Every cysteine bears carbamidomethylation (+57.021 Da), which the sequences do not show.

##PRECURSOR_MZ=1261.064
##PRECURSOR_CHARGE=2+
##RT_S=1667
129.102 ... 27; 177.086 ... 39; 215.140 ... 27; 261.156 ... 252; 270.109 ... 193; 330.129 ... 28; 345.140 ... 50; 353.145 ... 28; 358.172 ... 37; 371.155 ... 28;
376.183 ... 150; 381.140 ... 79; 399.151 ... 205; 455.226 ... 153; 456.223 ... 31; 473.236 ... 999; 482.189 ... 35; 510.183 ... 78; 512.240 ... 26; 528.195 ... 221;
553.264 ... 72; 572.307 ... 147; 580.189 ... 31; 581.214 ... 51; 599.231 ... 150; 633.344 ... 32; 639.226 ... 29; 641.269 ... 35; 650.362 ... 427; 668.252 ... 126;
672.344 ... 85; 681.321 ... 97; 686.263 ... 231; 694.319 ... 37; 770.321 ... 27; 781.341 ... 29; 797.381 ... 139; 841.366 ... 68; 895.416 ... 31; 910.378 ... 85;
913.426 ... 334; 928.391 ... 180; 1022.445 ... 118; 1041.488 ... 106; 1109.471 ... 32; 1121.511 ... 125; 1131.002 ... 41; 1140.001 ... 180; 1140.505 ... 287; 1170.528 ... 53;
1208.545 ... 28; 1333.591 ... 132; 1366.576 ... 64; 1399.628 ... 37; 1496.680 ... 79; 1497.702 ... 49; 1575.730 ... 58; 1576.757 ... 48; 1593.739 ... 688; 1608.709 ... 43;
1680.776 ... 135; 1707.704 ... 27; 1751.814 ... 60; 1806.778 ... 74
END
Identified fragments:
261.156 y(3) +GGK
376.183 y(4) +D
473.236 y(5) +P
572.307 y(6) +V
913.426 y(9) +PED
1041.488 y(11) +GA
1170.528 y(12) +E
1399.628 y(14) +TQ
1496.680 y(15) +P
1593.739 y(16) +P
797.381 y(16)++
1680.776 y(17) +S
1751.814 y(18) +A
1140.001 y(23)++
512.240 b(5)
770.321 b(7) +EE
841.366 b(8) +A
928.391 b(9) +S
1608.709 b(16)
129.102 y(1)-H2O
358.172 y(4)-H2O
455.226 y(5)-H2O
895.416 y(9)-H2O
1575.730 y(16)-H2O
1131.002 y(23)-H2O++
910.378 b(9)-H2O
1333.591 b(13)-H2O
215.140 a(2)
270.109 internal-PGD
330.129 internal-EEA
399.151 internal-EPGD
528.195 internal-PGDEE
553.264 internal-PPTQE
599.231 internal-PGDEEA
1140.505 y(23)++ M+1
Best hit: LEPGDEEASPPTQEGAPEDVPDGGK
Reliability: high, 99%
Chemical formula: C105H161N27O45
Calculated monoisotopic mass: 2520.1140 Da
Explained intensity: 72%
Cleavages seen: 14 of 24
Protein match: Filensin (BFSP1, Q06002)
Protein positions: 411-435
Protein's organism: Bos taurus
Measured neutral mass: 2520.113 Da

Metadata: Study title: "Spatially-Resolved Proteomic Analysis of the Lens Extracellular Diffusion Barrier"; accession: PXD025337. The sample was prepared from Bos taurus. Sample details: material: lens cortex (laser capture microdissected). The proteins were cleaved with trypsin. Fragmentation: HCD; instrument: Q Exactive Plus.